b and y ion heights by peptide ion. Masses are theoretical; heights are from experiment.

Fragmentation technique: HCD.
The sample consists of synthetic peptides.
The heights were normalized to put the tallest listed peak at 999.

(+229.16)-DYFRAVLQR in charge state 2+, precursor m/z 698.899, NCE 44
  175.12 | 999 y1
  345.20 | 609 b1
  508.26 | 230 b2
  526.80 | 150 y8^2+
  586.37 | 140 y5
  655.33 | 110 b3
  406.22 | 80 b4^2+
  303.18 | 70 y2
  416.26 | 70 y3
  515.33 | 60 y4
  441.74 | 40 b5^2+
  811.43 | 40 b4
  491.27 | 30 b6^2+
  547.81 | 20 b7^2+
  611.84 | 20 b8^2+

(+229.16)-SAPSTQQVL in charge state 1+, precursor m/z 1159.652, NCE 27
  1028.56 | 999 b8
  929.49 | 709 b7
  388.24 | 569 b2
  772.42 | 539 y7
  801.43 | 430 b6
  673.37 | 250 b5
  843.46 | 220 y8
  572.32 | 160 b4
  317.20 | 100 b1
  485.29 | 30 b3
  487.29 | 20 y4
  359.23 | 10 y3

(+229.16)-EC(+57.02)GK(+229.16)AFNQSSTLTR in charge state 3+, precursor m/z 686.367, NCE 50
  175.12 | 999 y1
  359.21 | 370 b1
  502.78 | 310 b5^2+
  467.27 | 260 b4^2+
  633.34 | 200 b7^2+
  519.24 | 180 b2
  664.36 | 120 y6
  276.17 | 110 y2
  576.26 | 100 b3
  389.25 | 90 y3
  490.30 | 80 y4
  577.33 | 80 y5
  792.42 | 80 y7
  576.32 | 70 b6^2+
  697.37 | 70 b8^2+
  1124.57 | 70 y10
  906.46 | 60 y8
  1053.53 | 50 y9
  933.52 | 30 b4

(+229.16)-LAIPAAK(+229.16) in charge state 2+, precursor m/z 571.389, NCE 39
  615.40 | 999 y4
  414.29 | 729 b2
  527.38 | 480 b3
  343.25 | 280 b1
  376.28 | 130 y1
  447.31 | 120 y2
  799.52 | 120 y6
  728.49 | 100 y5
  518.35 | 60 y3
  695.47 | 30 b5
  766.50 | 30 b6
  308.21 | 10 y4^2+

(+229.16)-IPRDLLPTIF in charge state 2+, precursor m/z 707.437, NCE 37
  568.36 | 999 b8^2+
  1071.62 | 579 y9
  937.60 | 490 b6
  624.90 | 390 b9^2+
  1135.70 | 390 b8
  469.31 | 380 b6^2+
  343.25 | 370 b1
  517.83 | 340 b7^2+
  279.17 | 190 y2
  477.27 | 180 y4
  412.76 | 160 b5^2+
  711.44 | 160 b4
  824.52 | 160 b5
  166.09 | 120 y1
  1248.79 | 30 b9
  590.35 | 20 y5
  596.41 | 20 b3

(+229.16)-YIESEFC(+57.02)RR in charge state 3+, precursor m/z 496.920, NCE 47
  393.23 | 999 b1
  175.12 | 759 y1
  506.32 | 370 b2
  635.36 | 220 b3
  319.66 | 150 y4^2+
  427.70 | 100 y6^2+
  722.39 | 70 b4
  246.13 | 40 y3^2+
  166.11 | 30 y2^2+
  492.22 | 30 y7^2+
  548.76 | 30 y8^2+
  851.43 | 30 b5
  331.22 | 20 y2
  384.18 | 10 y5^2+

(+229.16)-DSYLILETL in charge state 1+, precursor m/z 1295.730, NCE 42
  595.29 | 999 b3
  432.23 | 779 b2
  708.38 | 490 b4
  345.20 | 430 b1
  821.46 | 90 b5
  132.10 | 10 y1
  233.15 | 10 y2
  934.54 | 10 b6

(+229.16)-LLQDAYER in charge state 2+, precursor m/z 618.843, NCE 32
  699.42 | 999 b4
  538.26 | 959 y4
  175.12 | 669 y1
  770.46 | 450 b5
  343.25 | 320 b1
  894.43 | 300 y7
  1062.57 | 280 b7
  456.34 | 210 b2
  933.52 | 210 b6
  584.40 | 120 b3
  781.35 | 120 y6
  653.29 | 70 y5
  304.16 | 40 y2
  467.22 | 30 y3

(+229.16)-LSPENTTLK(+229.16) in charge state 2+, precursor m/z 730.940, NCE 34
  430.29 | 999 b2
  343.25 | 949 b1
  376.28 | 619 y1
  1031.59 | 470 y7
  489.36 | 260 y2
  1118.63 | 260 y8
  590.41 | 240 y3
  805.50 | 190 y5
  656.38 | 160 b4
  691.46 | 160 y4
  770.42 | 90 b5
  972.52 | 90 b7
  1085.60 | 90 b8
  871.47 | 70 b6
  516.30 | 50 y7^2+
  934.54 | 50 y6
  559.82 | 40 y8^2+

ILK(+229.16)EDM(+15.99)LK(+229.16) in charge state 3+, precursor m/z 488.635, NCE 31
  376.28 | 999 y1
  489.36 | 879 y2
  619.36 | 769 y6^2+
  488.27 | 400 b6^2+
  636.40 | 240 y3
  675.91 | 190 y7^2+
  227.18 | 180 b2
  584.43 | 170 b3
  751.42 | 130 y4
  292.72 | 120 b3^2+
  828.50 | 110 b5
  713.48 | 100 b4
  318.70 | 80 y3^2+
  414.76 | 70 b5^2+
  880.46 | 60 y5
  376.21 | 30 y4^2+
  357.24 | 20 b4^2+
  544.81 | 20 b7^2+
  975.54 | 20 b6
  245.18 | 10 y2^2+

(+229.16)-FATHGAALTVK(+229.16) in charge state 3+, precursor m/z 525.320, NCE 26
  443.24 | 999 b7^2+
  576.39 | 629 y3
  407.72 | 559 b6^2+
  372.21 | 310 b5^2+
  475.34 | 310 y2
  499.78 | 310 b8^2+
  376.28 | 260 y1
  689.48 | 260 y4
  760.51 | 170 y5
  550.31 | 150 b9^2+
  343.69 | 120 b4^2+
  549.32 | 60 b3
  888.57 | 60 y7
  686.38 | 50 b4
  831.55 | 50 y6
  599.84 | 20 b10^2+
  885.48 | 20 b7
  448.28 | 10 b2
  513.32 | 10 y8^2+
  814.44 | 10 b6

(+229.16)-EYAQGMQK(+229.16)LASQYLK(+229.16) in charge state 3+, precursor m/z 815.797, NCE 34
  376.28 | 999 y1
  697.88 | 659 b8^2+
  754.42 | 579 b9^2+
  359.21 | 559 b1
  867.51 | 400 y5
  863.01 | 350 y11^2+
  897.48 | 350 b12^2+
  489.36 | 330 y2
  789.94 | 330 b10^2+
  522.28 | 300 b2
  979.02 | 300 b13^2+
  938.55 | 270 y6
  721.37 | 260 b4
  593.31 | 250 b3
  652.42 | 240 y3
  778.39 | 230 b5
  833.46 | 230 b11^2+
  1035.56 | 190 b14^2+
  1044.09 | 190 y14^2+
  704.95 | 160 y8^2+
  768.98 | 160 y9^2+
  780.48 | 130 y4
  927.04 | 130 y12^2+
  1051.63 | 120 y7
  962.56 | 100 y13^2+
  1037.49 | 70 b7

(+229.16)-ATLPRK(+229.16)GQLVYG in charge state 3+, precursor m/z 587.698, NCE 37
  515.34 | 999 b3
  239.10 | 799 y2
  402.26 | 500 b2
  712.46 | 500 b9^2+
  762.00 | 450 b10^2+
  730.94 | 424 y11^2+
  655.92 | 400 b8^2+
  301.21 | 300 b1
  623.88 | 275 y9^2+
  591.89 | 225 b7^2+
  680.42 | 150 y10^2+
  612.39 | 100 b4
  384.75 | 75 b5^2+
  993.59 | 75 y7
  1246.75 | 75 y9
  338.17 | 25 y3

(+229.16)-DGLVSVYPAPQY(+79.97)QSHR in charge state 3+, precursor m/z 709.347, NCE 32
  498.21 | 999 y7^2+
  800.47 | 509 b6
  995.41 | 440 y7
  582.25 | 340 y9^2+
  701.40 | 340 b5
  1163.50 | 340 y9
  963.53 | 330 b7
  614.37 | 130 b4
  663.78 | 120 y10^2+
  515.30 | 100 b3
  1066.45 | 90 y8
  533.73 | 70 y8^2+
  770.30 | 70 y5
  1131.62 | 70 b9
  175.12 | 60 y1
  399.21 | 30 y3
  527.27 | 30 y4
  312.18 | 20 y2
  449.68 | 20 y6^2+
  898.36 | 20 y6
  1326.56 | 20 y10
  345.20 | 10 b1
  402.22 | 10 b2
  1060.59 | 10 b8